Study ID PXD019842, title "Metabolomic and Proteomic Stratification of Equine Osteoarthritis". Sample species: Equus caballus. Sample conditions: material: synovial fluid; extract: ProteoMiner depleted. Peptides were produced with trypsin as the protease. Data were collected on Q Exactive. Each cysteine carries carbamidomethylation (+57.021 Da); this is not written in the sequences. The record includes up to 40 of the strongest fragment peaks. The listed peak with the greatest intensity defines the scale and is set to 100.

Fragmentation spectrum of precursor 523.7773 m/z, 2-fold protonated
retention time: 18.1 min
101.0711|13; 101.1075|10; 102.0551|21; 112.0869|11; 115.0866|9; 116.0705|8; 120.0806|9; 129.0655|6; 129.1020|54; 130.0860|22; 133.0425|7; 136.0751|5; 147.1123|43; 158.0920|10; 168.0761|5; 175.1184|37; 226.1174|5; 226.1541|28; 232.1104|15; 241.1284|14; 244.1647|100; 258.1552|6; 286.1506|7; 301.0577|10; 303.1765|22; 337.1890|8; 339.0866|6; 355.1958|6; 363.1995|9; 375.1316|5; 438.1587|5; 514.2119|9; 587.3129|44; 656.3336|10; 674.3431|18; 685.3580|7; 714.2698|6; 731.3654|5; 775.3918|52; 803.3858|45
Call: TRTLDSEPK
Confidence: secure, 99%
Also possible: none
Elemental formula: C43H75N13O17
Calculated mass: 1045.5404 Da
Precursor error: -0.3 ppm
Share of listed intensity explained: 68%
Backbone bonds with an ion: 5 of 8
Protein match: Glutamine synthetase (GLUL, A0A9L0SUV0)
Position in protein: 175-183
Protein's organism: Equus caballus
Observed mass: 1045.540 Da
Interpreted peaks: 101.1075 = immonium K, 102.0551 = immonium E, 112.0869 = immonium R-NH3, 129.1020 = y1-H2O, 130.0860 = y1-NH3, 147.1123 = y1, 226.1541 = y2-H2O, 241.1284 = b2-NH3, 244.1647 = y2, 258.1552 = b2, 355.1958 = y3-H2O, 587.3129 = b5, 656.3336 = b6-H2O, 674.3431 = b6, 775.3918 = a7, 803.3858 = b7